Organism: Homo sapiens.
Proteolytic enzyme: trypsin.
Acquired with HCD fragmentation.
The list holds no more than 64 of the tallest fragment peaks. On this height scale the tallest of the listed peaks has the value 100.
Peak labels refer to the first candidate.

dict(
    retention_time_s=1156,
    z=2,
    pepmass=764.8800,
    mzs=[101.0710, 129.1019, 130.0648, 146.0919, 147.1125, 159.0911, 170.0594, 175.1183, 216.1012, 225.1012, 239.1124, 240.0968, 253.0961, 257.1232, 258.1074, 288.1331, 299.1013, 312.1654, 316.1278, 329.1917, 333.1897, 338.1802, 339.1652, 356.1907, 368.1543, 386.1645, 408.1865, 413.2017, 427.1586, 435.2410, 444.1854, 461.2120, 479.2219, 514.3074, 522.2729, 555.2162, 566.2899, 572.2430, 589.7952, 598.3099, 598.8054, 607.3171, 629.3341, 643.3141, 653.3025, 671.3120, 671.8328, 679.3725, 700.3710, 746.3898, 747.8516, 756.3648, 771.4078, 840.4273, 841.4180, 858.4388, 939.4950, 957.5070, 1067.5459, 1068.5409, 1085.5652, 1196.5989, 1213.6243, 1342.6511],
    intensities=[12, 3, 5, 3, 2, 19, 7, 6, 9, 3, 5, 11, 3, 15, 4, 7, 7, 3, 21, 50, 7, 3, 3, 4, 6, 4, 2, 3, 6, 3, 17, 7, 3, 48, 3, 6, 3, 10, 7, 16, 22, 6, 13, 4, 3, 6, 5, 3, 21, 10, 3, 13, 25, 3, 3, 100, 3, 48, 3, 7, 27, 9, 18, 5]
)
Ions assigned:
| m/z | ion |
|---|---|
| 101.07 | imm(Q) |
| 159.09 | imm(W) |
| 175.12 | y1 |
| 240.10 | EQ-H2O internal |
| 257.12 | QQ internal |
| 258.11 | EQ internal |
| 288.13 | a2 |
| 312.17 | y3-NH3 |
| 316.13 | b2 |
| 329.19 | y3 |
| 356.19 | QQV internal |
| 368.15 | EQQ-H2O internal |
| 386.16 | EQQ internal |
| 427.16 | b3-NH3 |
| 444.19 | b3 |
| 514.31 | y5 |
| 555.22 | b4-NH3 |
| 572.24 | b4 |
| 598.31 | y12-H2O²⁺ |
| 598.81 | y12-NH3²⁺ |
| 607.32 | y12²⁺ |
| 629.33 | y6 |
| 643.31 | a5 |
| 653.30 | b5-H2O |
| 671.31 | b5 |
| 671.83 | y13²⁺ |
| 700.37 | y7 |
| 756.36 | parent-NH3²⁺ |
| 771.41 | y8 |
| 840.43 | y9-H2O |
| 841.42 | y9-NH3 |
| 858.44 | y9 |
| 939.50 | y10-H2O |
| 957.51 | y10 |
| 1067.55 | y11-H2O |
| 1068.54 | y11-NH3 |
| 1085.57 | y11 |
| 1196.60 | y12-NH3 |
| 1213.62 | y12 |
Call: WEQQVSAADGKPGR
Assignment confidence: very high, 99%
Other candidates: none found
Molecular formula: C65H101N21O22; Theoretical neutral mass: 1527.7430 Da; Matched intensity: 84%; Protein: BCL-6 corepressor (BCOR, Q6W2J9); Organism: Homo sapiens